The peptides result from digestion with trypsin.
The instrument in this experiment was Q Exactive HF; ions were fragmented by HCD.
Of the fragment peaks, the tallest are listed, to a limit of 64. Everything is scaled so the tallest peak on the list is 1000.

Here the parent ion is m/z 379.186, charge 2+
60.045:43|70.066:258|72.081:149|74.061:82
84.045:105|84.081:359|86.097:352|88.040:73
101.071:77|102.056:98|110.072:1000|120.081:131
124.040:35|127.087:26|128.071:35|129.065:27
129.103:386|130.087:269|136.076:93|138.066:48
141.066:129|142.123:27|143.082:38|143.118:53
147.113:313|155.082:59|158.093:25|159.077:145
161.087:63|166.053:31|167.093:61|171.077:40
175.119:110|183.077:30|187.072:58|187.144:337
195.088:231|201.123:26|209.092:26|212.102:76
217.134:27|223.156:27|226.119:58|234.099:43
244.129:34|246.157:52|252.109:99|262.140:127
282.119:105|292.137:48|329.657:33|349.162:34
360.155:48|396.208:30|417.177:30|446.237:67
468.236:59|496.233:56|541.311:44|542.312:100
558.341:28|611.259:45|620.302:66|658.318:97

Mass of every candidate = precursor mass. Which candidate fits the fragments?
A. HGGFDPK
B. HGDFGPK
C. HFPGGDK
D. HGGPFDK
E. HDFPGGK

Choice D (HGGPFDK).

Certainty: 99%
Assignments:
- y1, 147.113
- y2, 262.140
- y6, 620.302
- b2, 195.088
- b3, 252.109
- b4, 349.162
- b5, 496.233
- b6, 611.259
- y1-H2O, 129.103
- y1-NH3, 130.087
- y2-H2O, 244.129
- b3-H2O, 234.099
- a2, 167.093
- a5, 468.236
- int GP-CO, 127.087
- int GP, 155.082
- int GGP, 212.102
- int PFD, 360.155
- int GPFD, 417.177
- imm. P, 70.066
- imm. K-NH3, 84.081
- imm. D, 88.040
- imm. H, 110.072
- imm. F, 120.081